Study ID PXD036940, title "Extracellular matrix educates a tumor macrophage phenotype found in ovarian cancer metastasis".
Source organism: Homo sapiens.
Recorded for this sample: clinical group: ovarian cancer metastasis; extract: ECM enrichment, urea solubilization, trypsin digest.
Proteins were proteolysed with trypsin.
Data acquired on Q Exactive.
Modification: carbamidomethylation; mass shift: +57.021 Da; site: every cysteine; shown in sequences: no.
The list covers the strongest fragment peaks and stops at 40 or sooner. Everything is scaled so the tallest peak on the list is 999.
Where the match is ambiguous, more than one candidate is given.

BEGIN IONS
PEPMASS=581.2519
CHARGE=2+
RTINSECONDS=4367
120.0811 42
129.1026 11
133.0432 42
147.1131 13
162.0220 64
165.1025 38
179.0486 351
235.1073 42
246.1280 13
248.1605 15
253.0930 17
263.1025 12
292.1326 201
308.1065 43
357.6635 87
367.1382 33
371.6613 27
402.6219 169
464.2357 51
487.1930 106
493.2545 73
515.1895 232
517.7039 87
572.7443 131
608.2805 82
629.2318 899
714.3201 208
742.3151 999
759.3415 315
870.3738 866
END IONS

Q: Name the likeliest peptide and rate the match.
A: {"DFDHNLQLC": "99%"}

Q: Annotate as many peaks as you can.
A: F immonium 120.08; C(cam) immonium 133.04; y1+ 179.05; a2+ 235.11; int DH 253.09; b2+ 263.10; y2+ 292.13; int DHN 367.14; b6++ 371.66; a4+ 487.19; int HNLQ 493.25; b4+ 515.19; precursor-NH3++ 572.74; b5+ 629.23; a6+ 714.32; b6+ 742.32; b7+ 870.37

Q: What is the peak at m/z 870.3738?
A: The m/z 870.3738 peak is b7+, meaning the first 7 residues (DFDHNLQ), charge 1+.

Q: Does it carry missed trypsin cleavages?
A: No.

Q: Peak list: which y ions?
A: y1 and y2.

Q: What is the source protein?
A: Chymase (CMA1, P23946), residues 180 to 188.